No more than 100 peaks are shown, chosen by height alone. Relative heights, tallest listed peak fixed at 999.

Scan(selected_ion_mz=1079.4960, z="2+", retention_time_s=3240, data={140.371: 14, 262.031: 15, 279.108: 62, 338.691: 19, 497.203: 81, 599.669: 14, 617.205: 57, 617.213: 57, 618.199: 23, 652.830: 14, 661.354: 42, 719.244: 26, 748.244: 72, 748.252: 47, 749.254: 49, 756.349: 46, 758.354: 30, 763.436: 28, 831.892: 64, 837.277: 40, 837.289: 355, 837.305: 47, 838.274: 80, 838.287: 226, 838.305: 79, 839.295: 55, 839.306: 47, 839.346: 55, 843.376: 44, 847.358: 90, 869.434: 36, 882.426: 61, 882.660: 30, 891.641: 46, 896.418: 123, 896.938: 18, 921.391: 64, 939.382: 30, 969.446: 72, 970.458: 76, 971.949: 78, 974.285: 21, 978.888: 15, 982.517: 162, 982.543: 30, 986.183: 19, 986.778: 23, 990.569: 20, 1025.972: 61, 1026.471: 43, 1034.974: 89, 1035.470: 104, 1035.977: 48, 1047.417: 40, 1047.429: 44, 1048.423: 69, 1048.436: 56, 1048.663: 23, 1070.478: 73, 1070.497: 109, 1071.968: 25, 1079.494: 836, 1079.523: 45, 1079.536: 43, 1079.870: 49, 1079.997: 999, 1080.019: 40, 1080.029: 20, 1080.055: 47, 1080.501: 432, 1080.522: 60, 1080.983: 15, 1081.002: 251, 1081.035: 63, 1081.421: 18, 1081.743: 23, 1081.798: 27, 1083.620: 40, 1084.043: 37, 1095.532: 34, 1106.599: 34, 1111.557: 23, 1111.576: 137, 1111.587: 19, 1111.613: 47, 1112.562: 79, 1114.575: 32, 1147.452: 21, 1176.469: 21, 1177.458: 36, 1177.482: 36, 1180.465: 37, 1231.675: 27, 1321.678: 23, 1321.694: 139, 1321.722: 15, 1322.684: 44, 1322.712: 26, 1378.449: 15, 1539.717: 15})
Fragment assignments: 497.203 = y4, 652.830 = b12-NH3++, 661.354 = b12++, 748.244 = int PY[+79.9663]EFM, 756.349 = b7, 837.289 = y6, 838.287 = y6 M+1, 839.295 = y6 M+2, 869.434 = b8, 969.446 = b16++, 971.949 = y16++, 982.517 = b9, 1025.972 = b17-H2O++, 1026.471 = b17-H2O++ M+1, 1034.974 = b17++, 1035.470 = b17++ M+1, 1035.977 = b17++ M+2, 1047.429 = y8, 1048.436 = y8 M+1, 1070.497 = p-H2O++, 1079.494 = p++, 1111.557 = b10, 1176.469 = y9, 1321.694 = b12
Ranked matches:
* TNGKEPELLEPIPY[+79.9663]EFMA [99%]
Modifications: phosphorylation on Y14; Chemical formula: C95H145N20O33PS; Matched intensity: 38%; Backbone bonds with an ion: 9 of 17; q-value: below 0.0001; Neutral mass: 2156.977 Da; Residues the ladder does not order: T1-N2, G3-E7, P11-I12, P13-Y14, E15-F16

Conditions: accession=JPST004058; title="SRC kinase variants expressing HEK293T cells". Biological source: Homo sapiens. Experimental condition: strain: HEK293T; material: cell lysate; extract: TiO2 phosphopeptide enrichment. Cleavage enzyme: trypsin.